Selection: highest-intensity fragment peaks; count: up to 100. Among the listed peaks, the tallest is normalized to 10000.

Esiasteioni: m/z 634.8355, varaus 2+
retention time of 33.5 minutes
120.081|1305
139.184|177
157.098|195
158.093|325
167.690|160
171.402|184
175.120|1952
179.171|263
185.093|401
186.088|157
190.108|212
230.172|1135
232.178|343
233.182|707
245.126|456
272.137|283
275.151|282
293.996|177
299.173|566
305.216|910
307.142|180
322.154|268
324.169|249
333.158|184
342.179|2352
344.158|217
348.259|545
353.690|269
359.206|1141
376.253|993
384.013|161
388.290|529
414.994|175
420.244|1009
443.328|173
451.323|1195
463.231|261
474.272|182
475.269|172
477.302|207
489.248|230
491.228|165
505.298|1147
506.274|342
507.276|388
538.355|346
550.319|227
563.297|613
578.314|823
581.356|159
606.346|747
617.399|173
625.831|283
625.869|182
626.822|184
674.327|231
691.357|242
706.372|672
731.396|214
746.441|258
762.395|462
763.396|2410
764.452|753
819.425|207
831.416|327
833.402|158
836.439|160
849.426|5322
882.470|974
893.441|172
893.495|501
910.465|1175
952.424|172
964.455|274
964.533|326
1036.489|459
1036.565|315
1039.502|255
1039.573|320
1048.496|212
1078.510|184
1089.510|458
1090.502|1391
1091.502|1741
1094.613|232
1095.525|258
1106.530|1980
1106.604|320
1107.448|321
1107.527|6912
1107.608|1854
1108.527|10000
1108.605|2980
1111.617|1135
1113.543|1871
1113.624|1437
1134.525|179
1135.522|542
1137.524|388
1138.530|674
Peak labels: y1 +R = 175.120 | y3 +PS = 359.206 | y4 +F = 506.274 | y5 +G = 563.297 | y6 +Q = 691.357 | y7 +A = 762.395 | y8 +S = 849.426 | b1 +(tmtpro)-D = 420.244 | b2 +S = 507.276 | b3 +A = 578.314 | b4 +Q = 706.372 | b5 +G = 763.396 | b6 +F = 910.465 | y1-NH3 = 158.093 | y2-NH3 = 245.126 | y3-NH3 = 342.179 | y4-NH3 = 489.248 | y6-NH3 = 674.327 | y8-H2O = 831.416 | b6-NH3 = 893.441 | a3 = 550.319 | a6 = 882.470 | parent-H2O++ = 625.831 | internal QGF = 333.158 | internal SAQG = 344.158 | imm. F = 120.081 | whole tag = 305.216
Best match: (tmtpro)-DSAQGFPSR (99%)
Modifications: a TMTpro tag on the N-terminus | Formula: C48[13C]7H86N14[15N]2O18 | Precursor mass error: +6.5 ppm | Intensity explained: 32% | Cleavages seen: 7 of 8 | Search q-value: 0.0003 | Species: Mus musculus

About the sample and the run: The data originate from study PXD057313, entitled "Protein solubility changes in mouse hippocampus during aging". The sample comes from Mus musculus. The sample: run type: fraction series; material: hippocampus; fraction: 27. Peptides were produced with trypsin as the protease. Mass spectrometer Orbitrap Exploris 480, fragmentation HCD.